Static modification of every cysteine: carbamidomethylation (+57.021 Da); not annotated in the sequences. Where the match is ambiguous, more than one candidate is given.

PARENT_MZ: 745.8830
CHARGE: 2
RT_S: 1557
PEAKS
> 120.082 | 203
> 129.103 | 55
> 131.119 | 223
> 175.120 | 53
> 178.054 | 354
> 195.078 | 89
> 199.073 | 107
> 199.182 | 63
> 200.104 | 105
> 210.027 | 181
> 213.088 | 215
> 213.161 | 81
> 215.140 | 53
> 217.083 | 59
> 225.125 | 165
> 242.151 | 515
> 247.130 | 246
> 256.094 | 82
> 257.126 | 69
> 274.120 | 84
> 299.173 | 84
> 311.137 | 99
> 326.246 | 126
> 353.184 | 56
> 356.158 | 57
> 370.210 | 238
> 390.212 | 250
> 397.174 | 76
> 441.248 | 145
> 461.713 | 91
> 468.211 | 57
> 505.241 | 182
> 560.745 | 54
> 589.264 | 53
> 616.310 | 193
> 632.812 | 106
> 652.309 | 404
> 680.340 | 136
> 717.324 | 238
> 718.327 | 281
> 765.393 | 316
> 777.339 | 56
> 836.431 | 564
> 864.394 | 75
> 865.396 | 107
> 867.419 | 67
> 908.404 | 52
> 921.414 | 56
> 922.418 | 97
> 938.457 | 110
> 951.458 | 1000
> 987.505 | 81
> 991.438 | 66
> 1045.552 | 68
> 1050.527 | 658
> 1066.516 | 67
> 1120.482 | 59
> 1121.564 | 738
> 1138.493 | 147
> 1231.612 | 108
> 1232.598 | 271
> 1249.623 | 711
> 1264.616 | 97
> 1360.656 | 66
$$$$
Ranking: {"LQQAVDALFDNTR": "confident"}
Error: -0.7 ppm; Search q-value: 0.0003; Observed mass: 1489.751 Da; Peptide ends: one end was not made by the enzyme
Fragment matches:
120.082	immonium F
175.120	y1+
200.104	int QA
225.125	b2-NH3+
242.151	b2+
257.126	int QQ
299.173	int QAV
353.184	b3-NH3+
370.210	b3+
390.212	y3+
441.248	b4+
505.241	y4+
616.310	y11-H2O++
652.309	y5+
680.340	y12-H2O++
765.393	y6+
836.431	y7+
951.458	y8+
1050.527	y9+
1121.564	y10+
1231.612	y11-H2O+
1232.598	y11-NH3+
1249.623	y11+
1360.656	y12-NH3+

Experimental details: Sample origin: Candidatus Kuenenia stuttgartensis. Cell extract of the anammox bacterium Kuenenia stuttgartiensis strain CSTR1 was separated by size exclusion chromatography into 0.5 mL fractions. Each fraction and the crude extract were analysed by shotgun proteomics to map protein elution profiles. Sample details: run type: fraction series; strain: CSTR1; material: cell extract; extract: size exclusion fraction F3 (0.5 mL); fraction: F3. The enzyme used for digestion was trypsin. Instrument used: Orbitrap Fusion. Fragmentation used: HCD.